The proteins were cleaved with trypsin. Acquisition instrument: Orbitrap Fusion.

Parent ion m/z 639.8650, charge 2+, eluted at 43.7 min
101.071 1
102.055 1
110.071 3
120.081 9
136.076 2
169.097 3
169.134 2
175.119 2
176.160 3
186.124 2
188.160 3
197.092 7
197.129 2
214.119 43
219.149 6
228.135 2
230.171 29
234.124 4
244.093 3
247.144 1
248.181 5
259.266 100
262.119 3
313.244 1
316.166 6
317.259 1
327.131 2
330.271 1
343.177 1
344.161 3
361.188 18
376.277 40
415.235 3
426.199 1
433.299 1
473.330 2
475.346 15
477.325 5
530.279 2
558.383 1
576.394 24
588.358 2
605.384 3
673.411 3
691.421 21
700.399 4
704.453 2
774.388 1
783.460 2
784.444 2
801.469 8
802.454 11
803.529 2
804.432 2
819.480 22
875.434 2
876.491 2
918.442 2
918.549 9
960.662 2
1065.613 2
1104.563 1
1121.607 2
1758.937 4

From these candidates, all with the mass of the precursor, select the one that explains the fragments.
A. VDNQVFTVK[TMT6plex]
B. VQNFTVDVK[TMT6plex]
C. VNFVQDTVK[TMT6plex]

Answer: C, VNFVQDTVK[TMT6plex].

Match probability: 0.99
Peak identities: 101.071 is Imm-Q, 120.081 is Imm-F, 186.124 is a2, 197.092 is b2-NH3, 214.119 is b2, 219.149 is int(FV-CO), 228.135 is int(VQ), 230.171 is cleaved tag, 234.124 is int(NF-CO), 244.093 is int(QD), 247.144 is int(FV), 262.119 is int(NF), 343.177 is b3-H2O, 344.161 is b3-NH3, 361.188 is b3, 376.277 is y1, 475.346 is y2, 558.383 is y3-H2O, 576.394 is y3, 673.411 is y4-H2O, 691.421 is y4, 801.469 is y5-H2O, 802.454 is y5-NH3, 819.480 is y5, 918.549 is y6, 1065.613 is y7